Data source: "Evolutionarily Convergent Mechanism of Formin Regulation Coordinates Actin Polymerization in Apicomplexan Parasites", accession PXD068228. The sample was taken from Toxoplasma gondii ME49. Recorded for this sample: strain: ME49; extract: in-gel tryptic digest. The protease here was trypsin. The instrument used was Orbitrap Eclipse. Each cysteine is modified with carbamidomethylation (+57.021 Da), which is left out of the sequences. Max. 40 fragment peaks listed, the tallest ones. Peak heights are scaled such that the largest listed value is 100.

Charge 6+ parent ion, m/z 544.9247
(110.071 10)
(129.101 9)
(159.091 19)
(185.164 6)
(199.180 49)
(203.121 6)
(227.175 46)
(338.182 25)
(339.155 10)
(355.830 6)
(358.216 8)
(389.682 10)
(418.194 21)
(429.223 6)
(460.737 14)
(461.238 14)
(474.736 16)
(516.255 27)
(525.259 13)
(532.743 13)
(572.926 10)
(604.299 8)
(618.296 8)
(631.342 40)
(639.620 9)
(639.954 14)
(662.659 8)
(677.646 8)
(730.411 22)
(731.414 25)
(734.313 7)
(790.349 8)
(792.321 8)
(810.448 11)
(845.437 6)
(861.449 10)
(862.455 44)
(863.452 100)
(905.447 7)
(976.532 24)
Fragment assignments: y2 +YR (338.18); y5++ +SHD (339.16); y6 +D (792.32); y9++ +SGK (532.74); y14++ (790.35); y15+++ +H (572.93); y17+++ +AE (639.62); b4 (429.22); b7++ +PHD (389.68); b8++ +G (418.19); b9++ +I (474.74); b10++ +T (525.26); b11++ +W (618.30); b10-H2O++ (516.26); imm H (110.07); imm W (159.09); y17+++ 13C (639.95)
Proposed peptides: {"RGNTPHDGITWIAEHLADTDSGKDSHDYR": 0.90}
Modified residues: none | Calculated mass: 3263.4980 Da | Precursor error: +2.0 ppm | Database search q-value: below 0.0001 | Measured neutral mass: 3263.505 Da